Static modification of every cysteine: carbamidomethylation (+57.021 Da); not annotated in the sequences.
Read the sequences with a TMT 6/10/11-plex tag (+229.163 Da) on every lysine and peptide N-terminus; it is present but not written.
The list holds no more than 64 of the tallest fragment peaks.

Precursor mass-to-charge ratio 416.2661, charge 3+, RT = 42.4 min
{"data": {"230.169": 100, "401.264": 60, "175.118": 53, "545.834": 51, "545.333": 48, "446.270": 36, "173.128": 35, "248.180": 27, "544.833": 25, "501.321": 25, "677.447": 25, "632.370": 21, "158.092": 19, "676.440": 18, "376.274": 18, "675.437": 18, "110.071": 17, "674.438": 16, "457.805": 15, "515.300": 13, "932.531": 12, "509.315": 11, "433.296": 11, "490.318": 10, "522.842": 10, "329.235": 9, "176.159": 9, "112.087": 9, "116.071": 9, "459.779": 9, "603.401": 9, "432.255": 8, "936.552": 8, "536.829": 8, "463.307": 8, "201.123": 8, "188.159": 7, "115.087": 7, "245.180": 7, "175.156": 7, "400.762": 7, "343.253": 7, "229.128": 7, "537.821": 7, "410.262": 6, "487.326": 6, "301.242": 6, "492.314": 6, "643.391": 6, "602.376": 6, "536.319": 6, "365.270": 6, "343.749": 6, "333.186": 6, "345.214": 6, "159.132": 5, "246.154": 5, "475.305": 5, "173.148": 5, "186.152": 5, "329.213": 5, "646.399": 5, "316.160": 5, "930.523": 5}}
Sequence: VKDLSAR
Confidence: 0.99
Theoretical neutral mass: 1245.7811 Da
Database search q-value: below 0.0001
Protein match: Ataxin 7-like 1 (Atxn7l1, F7C0E4)
Species: Mus musculus
Order not fixed by the main ion series: none
What each peak is: 112.09 (Imm-R-NH3), 158.09 (y1-NH3), 175.12 (y1), 229.13 (y2-NH3), 230.17 (intact tag), 246.15 (y2), 301.24 (a1), 316.16 (y3-NH3), 329.24 (b1), 333.19 (y3), 343.75 (b2(2+)), 401.26 (b3(2+)), 410.26 (precursor-H2O(3+)), 446.27 (y4), 457.81 (b4(2+)), 459.78 (y6(2+)), 492.31 (b5-H2O(2+)), 501.32 (b5(2+))

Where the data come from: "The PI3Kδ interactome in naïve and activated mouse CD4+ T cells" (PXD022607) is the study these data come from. Sample origin: Mus musculus. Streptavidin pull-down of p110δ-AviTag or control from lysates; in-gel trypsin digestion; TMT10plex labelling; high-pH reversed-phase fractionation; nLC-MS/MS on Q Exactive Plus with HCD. The sample: material: CD4+ T cell blasts; extract: streptavidin affinity purification; mixed: p110δ-AviTag vs control pull-down, unstimulated vs TCR-stimulated. The protease here was trypsin. These are HCD spectra acquired on Q Exactive Plus.